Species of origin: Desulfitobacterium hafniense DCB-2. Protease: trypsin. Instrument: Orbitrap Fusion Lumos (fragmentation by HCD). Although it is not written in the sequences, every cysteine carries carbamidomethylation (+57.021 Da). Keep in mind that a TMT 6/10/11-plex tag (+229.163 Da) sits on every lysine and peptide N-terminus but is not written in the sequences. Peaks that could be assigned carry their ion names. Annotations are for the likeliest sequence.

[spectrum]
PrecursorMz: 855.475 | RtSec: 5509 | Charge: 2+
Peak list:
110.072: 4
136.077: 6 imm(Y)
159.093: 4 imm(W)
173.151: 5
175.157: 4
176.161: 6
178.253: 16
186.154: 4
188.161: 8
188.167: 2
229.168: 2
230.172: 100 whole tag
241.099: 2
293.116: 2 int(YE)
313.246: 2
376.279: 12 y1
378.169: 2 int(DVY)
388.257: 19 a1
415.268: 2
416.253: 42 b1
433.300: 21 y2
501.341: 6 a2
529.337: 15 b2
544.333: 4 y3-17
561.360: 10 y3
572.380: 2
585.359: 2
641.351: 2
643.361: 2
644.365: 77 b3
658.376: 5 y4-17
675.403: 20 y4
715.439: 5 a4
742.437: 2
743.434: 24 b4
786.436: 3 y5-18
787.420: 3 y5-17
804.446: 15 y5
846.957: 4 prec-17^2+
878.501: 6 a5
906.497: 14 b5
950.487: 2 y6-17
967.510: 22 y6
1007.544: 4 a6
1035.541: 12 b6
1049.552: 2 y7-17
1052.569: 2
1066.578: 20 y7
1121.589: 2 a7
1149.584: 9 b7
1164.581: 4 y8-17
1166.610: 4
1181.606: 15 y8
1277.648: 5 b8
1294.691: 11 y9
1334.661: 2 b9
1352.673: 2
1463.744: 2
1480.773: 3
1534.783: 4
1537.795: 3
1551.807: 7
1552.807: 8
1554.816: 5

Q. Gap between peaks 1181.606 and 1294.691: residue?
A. The gap amounts to 113.085; the matching residue is leucine or isoleucine (L/I) at residue mass 113.084.

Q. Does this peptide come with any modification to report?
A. No, there is none to report.

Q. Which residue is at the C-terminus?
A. K = lysine.

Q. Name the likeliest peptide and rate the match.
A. WIDVYENQGK
Confidence in the match: 99%

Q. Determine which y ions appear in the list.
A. y1, y2, y3, y4, y5, y6, y7, y8 and y9.

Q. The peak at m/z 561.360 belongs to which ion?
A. You are looking at y3 at m/z 561.360, which corresponds to the last 3 residues (QGK), charge 1+.

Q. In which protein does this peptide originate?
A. Oligopeptidase F (Dhaf_3050, B8G012), residues 350 to 359.

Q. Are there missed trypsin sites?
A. None present.